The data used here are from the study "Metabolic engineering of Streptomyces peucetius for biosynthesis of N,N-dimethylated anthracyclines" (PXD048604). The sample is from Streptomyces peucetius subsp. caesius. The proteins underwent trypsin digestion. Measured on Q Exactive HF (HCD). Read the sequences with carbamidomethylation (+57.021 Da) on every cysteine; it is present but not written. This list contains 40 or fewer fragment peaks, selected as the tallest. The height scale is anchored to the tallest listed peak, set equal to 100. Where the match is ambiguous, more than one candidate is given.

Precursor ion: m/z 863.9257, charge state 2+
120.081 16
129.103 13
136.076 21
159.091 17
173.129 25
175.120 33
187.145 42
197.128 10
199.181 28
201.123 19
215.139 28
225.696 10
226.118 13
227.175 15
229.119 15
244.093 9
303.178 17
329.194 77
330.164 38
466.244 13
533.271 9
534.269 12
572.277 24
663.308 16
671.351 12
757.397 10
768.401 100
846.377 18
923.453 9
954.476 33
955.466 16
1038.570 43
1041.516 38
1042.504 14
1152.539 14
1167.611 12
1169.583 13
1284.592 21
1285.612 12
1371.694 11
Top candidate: TLDLDQSWPVGADGPR
Estimated probability: 99%
Formula: C75H115N21O26
Intensity explained: 61%
Cleavages seen: 11 of 15
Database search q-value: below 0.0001
Precursor neutral mass: 1725.837 Da
Explained peaks:
mz,ion
175.120,y1
329.194,y3
572.277,y6
671.351,y7
768.401,y8
954.476,y9
1041.516,y10
1169.583,y11
1284.592,y12
215.139,b2
330.164,b3
1152.539,y11-NH3
197.128,b2-H2O
187.145,a2
201.123,LD-CO internal
229.119,LD internal
244.093,DQ internal
159.091,immonium W